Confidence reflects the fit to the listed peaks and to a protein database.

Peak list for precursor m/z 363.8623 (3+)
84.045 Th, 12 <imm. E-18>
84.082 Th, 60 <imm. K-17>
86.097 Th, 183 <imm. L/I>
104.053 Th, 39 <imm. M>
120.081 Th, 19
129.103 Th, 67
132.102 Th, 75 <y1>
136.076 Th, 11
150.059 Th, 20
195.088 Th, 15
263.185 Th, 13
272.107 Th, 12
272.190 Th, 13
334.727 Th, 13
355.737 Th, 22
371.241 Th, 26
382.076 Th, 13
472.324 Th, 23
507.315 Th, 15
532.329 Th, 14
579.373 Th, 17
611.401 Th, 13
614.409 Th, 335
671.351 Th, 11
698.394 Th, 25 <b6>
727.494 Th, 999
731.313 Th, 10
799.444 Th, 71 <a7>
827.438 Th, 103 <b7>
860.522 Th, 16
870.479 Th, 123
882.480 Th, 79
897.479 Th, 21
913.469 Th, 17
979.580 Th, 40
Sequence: KVQDAREML (confidence 0.85) or something unlisted (confidence 0.15)
Mods: none
Molecular formula: C45H80N14O15S
Share of listed intensity explained: 22%
From protein: Polymerase delta-interacting protein 3 (POLDIP3, Q9BY77)
Position in protein: 90-98
Protein's organism: Homo sapiens
Residues the ladder does not order: K1-R6

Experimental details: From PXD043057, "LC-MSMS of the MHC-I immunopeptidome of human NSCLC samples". In terms of species, the sample is from Homo sapiens. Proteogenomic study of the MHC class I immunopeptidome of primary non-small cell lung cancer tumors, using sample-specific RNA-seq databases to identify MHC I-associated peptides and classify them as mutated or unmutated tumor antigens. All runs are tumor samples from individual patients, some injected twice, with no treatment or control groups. Sample details: material: lung tumor tissue; clinical group: non-small cell lung carcinoma; extract: MHC class I immunoprecipitation (W6/32), eluted peptides. Digestion enzyme: none used. Instrument = orbitrap.